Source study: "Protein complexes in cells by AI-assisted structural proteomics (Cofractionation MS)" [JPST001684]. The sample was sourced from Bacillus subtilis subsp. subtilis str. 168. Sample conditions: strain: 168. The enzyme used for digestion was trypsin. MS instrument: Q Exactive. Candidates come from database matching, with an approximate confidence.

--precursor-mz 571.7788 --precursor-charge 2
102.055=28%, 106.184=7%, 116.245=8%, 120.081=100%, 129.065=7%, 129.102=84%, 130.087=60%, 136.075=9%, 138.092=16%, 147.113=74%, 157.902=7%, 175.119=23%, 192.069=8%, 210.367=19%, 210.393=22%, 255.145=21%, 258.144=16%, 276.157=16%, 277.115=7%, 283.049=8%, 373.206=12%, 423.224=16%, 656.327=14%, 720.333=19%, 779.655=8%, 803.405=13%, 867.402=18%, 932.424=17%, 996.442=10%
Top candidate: RM(ox)SLSEFEK [very likely]
Elemental formula: C48H79N13O17S
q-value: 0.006
From protein: DNA topoisomerase 4 subunit A (parC, Q45066)
Location: 717-725
Taxon: Bacillus subtilis
Order not fixed by the main ion series: R1-E6
Peaks accounted for:
- 102.06: immonium E
- 120.08: immonium F
- 129.10: y1-H2O
- 130.09: y1-NH3
- 147.11: y1
- 258.14: y2-H2O
- 276.16: y2
- 423.22: y3
- 720.33: b6
- 803.41: b7-CH4SO
- 867.40: b7
- 996.44: b8